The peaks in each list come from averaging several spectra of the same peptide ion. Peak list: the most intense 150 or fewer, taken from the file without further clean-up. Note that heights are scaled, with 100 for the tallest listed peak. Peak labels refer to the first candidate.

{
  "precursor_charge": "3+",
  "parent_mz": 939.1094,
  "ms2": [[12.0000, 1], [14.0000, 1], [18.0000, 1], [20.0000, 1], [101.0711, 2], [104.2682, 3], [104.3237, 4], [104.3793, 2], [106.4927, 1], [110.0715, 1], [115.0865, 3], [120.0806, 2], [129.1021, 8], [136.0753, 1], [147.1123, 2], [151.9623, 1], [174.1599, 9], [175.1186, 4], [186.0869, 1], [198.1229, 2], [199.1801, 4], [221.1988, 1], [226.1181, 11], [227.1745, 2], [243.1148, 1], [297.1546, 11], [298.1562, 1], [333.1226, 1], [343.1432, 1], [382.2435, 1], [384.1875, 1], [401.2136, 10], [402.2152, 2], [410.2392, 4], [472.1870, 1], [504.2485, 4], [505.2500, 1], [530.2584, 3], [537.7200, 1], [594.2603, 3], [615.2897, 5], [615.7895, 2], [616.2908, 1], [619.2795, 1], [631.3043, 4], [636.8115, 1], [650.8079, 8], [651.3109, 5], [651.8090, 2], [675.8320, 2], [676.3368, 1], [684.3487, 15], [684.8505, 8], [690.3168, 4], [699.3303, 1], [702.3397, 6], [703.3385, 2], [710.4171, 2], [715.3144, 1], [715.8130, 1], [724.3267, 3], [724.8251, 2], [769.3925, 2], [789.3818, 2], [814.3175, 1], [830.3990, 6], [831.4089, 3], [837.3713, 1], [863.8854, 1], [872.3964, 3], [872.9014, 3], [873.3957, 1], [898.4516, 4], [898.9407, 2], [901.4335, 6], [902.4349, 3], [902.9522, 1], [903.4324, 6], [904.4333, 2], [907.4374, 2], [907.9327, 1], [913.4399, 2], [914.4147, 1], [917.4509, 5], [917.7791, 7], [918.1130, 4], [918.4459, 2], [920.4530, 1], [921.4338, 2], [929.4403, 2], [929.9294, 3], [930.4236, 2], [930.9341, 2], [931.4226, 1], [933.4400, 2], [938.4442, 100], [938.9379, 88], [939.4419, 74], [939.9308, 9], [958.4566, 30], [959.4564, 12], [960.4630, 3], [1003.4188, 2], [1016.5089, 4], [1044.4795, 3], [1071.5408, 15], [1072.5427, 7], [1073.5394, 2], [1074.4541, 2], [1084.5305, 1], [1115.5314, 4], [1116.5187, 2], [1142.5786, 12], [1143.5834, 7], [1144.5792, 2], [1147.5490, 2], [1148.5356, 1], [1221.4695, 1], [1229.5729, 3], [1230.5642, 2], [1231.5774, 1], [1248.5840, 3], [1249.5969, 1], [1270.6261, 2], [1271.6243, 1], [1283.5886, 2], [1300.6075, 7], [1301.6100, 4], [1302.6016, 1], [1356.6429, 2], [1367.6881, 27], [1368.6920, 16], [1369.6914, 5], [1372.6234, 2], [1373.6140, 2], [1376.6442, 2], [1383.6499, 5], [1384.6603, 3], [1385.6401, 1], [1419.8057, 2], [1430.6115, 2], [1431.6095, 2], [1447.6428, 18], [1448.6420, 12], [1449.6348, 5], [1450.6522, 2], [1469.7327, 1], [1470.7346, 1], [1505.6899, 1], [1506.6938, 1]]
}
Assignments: 101.07 (Q immonium), 110.07 (H immonium), 120.08 (F immonium), 175.12 (y1), 198.12 (int(PQ-CO)), 199.18 (a2), 226.12 (int(PQ)), 227.17 (b2), 297.15 (int(PQA)), 298.16 (int(PQA) isotope), 384.19 (y3-NH3), 401.21 (y3), 402.22 (y3 isotope), 410.24 (int(PQAL)), 530.26 (y4), 631.30 (y5), 675.83 (y13-NH3^2+), 676.34 (y13-NH3^2+ isotope), 684.35 (y13^2+), 684.85 (y13^2+ isotope), 702.34 (y6), 703.34 (y6 isotope), 715.81 (b14-H2O^2+), 769.39 (b7), 830.40 (y7), 831.41 (y7 isotope), 837.37 (b16^2+), 863.89 (b17-H2O^2+), 901.43 (y8), 902.43 (y8 isotope), 917.78 (p-CH4SO^3+), 918.11 (p-CH4SO^3+ isotope), 918.45 (p-CH4SO^3+ 2nd isotope), 929.44 (b18^2+), 929.93 (b18^2+ isotope), 930.42 (b18^2+ 2nd isotope), 930.93 (b18^2+ 3rd isotope), 933.44 (p-NH3^3+), 958.46 (y9), 959.46 (y9 isotope), 960.46 (y9 2nd isotope), 1071.54 (y10), 1072.54 (y10 isotope), 1073.54 (y10 2nd isotope), 1115.53 (b11), 1116.52 (b11 isotope), 1142.58 (y11), 1143.58 (y11 isotope), 1144.58 (y11 2nd isotope), 1270.63 (y12), 1271.62 (y12 isotope), 1283.59 (b13-H2O), 1367.69 (y13), 1368.69 (y13 isotope), 1369.69 (y13 2nd isotope), 1430.61 (b14-H2O), 1431.61 (b14-NH3)
Matches:
* LLGSFNHGSMAN(+0.98)AM(+15.99)PQALGAQATEPER (80%)
* LLGSFNHGSMANAM(+15.99)PQ(+0.98)ALGAQATEPER (15%)
The doubt is over which residue is modified.
Protein match: Pyruvate dehydrogenase [ubiquinone] (poxB, P07003)

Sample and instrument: Source organism: Escherichia coli. Tandem mass spectra were obtained by HCD.